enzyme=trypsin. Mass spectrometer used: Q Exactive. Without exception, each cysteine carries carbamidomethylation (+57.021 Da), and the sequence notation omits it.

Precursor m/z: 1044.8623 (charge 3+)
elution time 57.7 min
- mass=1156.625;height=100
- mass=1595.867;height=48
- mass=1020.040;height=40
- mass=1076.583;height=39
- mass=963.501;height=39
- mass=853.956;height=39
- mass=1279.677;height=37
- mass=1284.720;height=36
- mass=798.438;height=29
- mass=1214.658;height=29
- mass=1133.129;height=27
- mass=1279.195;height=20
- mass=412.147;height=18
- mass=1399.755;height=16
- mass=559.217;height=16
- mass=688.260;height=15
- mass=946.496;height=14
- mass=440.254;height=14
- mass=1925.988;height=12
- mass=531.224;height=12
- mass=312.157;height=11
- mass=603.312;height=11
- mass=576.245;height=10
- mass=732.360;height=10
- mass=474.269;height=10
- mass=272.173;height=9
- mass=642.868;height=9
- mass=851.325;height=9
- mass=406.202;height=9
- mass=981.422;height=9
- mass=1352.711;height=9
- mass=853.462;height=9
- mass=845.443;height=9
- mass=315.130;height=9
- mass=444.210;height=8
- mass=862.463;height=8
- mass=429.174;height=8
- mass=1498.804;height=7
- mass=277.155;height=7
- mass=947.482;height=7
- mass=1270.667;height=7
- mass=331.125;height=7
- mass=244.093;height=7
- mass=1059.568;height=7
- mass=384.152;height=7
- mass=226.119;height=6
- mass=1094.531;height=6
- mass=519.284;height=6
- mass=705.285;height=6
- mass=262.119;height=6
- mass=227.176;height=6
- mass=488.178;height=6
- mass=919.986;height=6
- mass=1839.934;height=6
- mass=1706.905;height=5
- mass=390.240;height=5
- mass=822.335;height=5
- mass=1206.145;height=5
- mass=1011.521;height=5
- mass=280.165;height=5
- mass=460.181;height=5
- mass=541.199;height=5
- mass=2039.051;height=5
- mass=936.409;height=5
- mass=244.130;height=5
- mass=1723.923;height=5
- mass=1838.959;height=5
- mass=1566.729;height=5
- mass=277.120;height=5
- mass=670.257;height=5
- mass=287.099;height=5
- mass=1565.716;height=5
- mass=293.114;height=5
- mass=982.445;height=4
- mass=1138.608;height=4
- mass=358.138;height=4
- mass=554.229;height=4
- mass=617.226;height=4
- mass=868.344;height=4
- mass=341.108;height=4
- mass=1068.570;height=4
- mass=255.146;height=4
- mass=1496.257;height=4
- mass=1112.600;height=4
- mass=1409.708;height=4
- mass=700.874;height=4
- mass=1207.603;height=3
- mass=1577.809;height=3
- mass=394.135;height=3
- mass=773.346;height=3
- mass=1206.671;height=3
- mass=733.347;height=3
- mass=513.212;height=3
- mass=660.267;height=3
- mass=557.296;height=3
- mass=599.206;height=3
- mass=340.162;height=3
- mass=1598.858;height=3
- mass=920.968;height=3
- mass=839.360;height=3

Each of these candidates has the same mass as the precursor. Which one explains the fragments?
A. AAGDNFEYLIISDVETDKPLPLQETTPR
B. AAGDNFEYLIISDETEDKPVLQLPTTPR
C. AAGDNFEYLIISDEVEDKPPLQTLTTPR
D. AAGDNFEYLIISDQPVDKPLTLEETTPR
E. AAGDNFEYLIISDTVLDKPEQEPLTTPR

D
b and y ions matched: 25 for A, 24 for B, 24 for C, 36 for D and 24 for E.

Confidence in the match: 99%
Ion assignments:
int(QP)	226.119
int(LI)	227.176
int(DQ)	244.093
int(DK)	244.130
y2-NH3	255.146
int(NF)	262.119
y2	272.173
int(FE)	277.120
int(YL)	277.155
int(GDN)	287.099
int(EY)	293.114
int(PVD)	312.157
b4	315.130
int(SDQ)	331.125
int(AGDN)	358.138
int(YLI)	390.240
int(EYL)	406.202
b5-NH3	412.147
b5	429.174
int(PVDK)	440.254
int(ISDQ)	444.210
y4	474.269
int(EYLI)	519.284
int(NFEY)	554.229
b6-NH3	559.217
b6	576.245
y5	603.312
y11²⁺	642.868
b7-NH3	688.260
b7	705.285
y6	732.360
y14²⁺	798.438
y7	845.443
b8-NH3	851.325
y15-H2O²⁺	853.462
y15-NH3²⁺	853.956
y15²⁺	862.463
b8	868.344
y16²⁺	919.986
y8	946.496
y17²⁺	963.501
b9	981.422
y18-NH3²⁺	1011.521
y18²⁺	1020.040
y9	1059.568
y19²⁺	1076.583
b10	1094.531
y20²⁺	1133.129
y10-H2O	1138.608
y10	1156.625
y21-NH3²⁺	1206.145
b11	1207.603
y21²⁺	1214.658
y22-NH3²⁺	1270.667
y22²⁺	1279.195
y11	1284.720
y23²⁺	1352.711
y12	1399.755
y24²⁺	1409.708
y13	1498.804
y14	1595.867
y15-NH3	1706.905
y15	1723.923
y16	1838.959
y17	1925.988
y18	2039.051